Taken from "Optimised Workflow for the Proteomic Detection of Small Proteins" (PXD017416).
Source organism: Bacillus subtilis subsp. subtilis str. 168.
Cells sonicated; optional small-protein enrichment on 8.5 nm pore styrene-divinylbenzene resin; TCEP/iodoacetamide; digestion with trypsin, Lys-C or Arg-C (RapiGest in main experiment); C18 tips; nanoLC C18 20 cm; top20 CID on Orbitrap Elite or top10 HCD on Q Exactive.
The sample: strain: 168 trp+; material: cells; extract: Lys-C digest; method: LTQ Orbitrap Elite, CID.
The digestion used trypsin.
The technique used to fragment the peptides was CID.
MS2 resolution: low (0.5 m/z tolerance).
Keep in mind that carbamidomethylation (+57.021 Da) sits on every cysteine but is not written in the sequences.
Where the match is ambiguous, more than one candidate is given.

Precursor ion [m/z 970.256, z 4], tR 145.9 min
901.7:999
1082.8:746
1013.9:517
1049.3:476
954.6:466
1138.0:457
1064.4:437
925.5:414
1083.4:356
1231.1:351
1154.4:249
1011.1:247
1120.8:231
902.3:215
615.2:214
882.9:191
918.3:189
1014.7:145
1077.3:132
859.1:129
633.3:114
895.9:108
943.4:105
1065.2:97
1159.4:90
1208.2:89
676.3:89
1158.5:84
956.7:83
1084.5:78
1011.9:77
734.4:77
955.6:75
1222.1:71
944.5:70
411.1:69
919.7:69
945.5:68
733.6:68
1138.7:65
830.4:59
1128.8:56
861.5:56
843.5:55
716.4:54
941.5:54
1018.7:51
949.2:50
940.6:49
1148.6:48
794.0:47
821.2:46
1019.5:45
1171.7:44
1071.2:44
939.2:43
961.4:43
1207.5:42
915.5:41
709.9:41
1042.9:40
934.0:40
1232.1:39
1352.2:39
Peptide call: [+43.0058]-GASCTITNIGSAGGQWFTPVINHPEVAILGIGRIAEK
Conf.: 0.55
Could also be: other, 0.45
Peak assignments: b6-H2O at 615.2 | b6 at 633.3 | y19³⁺ at 676.3 | y14²⁺ at 733.6 | b7 at 734.4 | b8-H2O at 830.4 | y8 at 843.5 | y16²⁺ at 859.1 | y24³⁺ at 882.9 | y25³⁺ at 901.7 | y26³⁺ at 925.5 | b9-H2O at 943.4 | y27³⁺ at 954.6 | y9 at 956.7 | b9 at 961.4 | y29³⁺ at 1011.1 | y19²⁺ at 1013.9 | y30³⁺ at 1049.3 | y20²⁺ at 1064.4 | y31³⁺ at 1082.8 | y21²⁺ at 1138.0 | b22²⁺ at 1138.7 | b12-H2O at 1158.5 | b12-NH3 at 1159.4 | y22²⁺ at 1231.1